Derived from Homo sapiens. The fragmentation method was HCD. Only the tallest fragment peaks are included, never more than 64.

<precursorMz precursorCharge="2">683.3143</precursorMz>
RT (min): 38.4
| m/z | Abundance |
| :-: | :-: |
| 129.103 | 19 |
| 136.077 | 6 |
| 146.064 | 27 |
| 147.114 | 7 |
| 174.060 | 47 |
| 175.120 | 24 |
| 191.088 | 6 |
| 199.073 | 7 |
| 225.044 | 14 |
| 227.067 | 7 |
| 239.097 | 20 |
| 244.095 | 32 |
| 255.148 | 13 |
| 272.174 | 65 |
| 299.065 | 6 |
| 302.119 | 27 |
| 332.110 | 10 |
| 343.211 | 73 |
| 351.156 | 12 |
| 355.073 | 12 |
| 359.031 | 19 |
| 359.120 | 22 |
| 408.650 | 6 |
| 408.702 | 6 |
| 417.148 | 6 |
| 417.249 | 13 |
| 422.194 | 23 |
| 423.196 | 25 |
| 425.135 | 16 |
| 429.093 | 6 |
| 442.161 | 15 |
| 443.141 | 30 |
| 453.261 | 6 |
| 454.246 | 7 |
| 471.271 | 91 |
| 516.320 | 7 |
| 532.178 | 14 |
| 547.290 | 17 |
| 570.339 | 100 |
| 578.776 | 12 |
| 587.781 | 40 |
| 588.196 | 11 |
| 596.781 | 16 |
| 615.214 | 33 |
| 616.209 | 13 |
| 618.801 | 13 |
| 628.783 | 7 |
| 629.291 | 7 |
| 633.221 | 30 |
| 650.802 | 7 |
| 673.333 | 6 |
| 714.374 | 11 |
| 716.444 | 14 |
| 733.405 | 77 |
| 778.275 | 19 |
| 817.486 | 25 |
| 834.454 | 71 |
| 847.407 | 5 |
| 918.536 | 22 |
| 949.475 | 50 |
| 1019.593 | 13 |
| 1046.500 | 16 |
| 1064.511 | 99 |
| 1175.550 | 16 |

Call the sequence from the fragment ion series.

The precursor, m/z 683.3143 with charge state 2+, has neutral mass 1364.614 Da.

Take water plus a proton (19.018) as the start and read the y series from the C-terminus:
y1 175.120: +156.102 = R
y2 272.174: +97.054 = P
y3 343.211: +71.037 = A
y4 471.271: +128.060 = Q
y5 570.339: +99.068 = V
y6 733.405: +163.066 = Y
y7 834.454: +101.049 = T
y8 949.475: +115.021 = D
y9 1064.511: +115.036 = D
Difference between MH+ and the last y ion: 301.11 = a gap that may be D + W (this step gives no order)

In the b series, reading runs from the N-terminus and begins at a proton (1.007):
b1 174.060: +173.053 = M with the terminal +42.01
b2 302.119: +128.059 = Q
b3 417.148: +115.029 = D
b4 532.178: +115.030 = D
b5 633.221: +101.043 = T

Matched to (+42.01)-MQDDTYVQAPR, 1364.603 Da calc.

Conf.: firm
Fragment matches: [(136.077, "Imm-Y"), (146.064, "a1"), (174.060, "b1"), (175.120, "y1"), (244.095, "internal QD"), (255.148, "y2-17"), (272.174, "y2"), (302.119, "b2"), (332.110, "internal DDT"), (343.211, "y3"), (359.120, "internal QDD"), (417.148, "b3"), (453.261, "y4-18"), (454.246, "y4-17"), (471.271, "y4"), (532.178, "b4"), (570.339, "y5"), (587.781, "y10-18^2"), (615.214, "b5-18"), (633.221, "b5"), (733.405, "y6"), (778.275, "b6-18"), (834.454, "y7"), (949.475, "y8"), (1046.500, "y9-18"), (1064.511, "y9"), (1175.550, "y10-17")]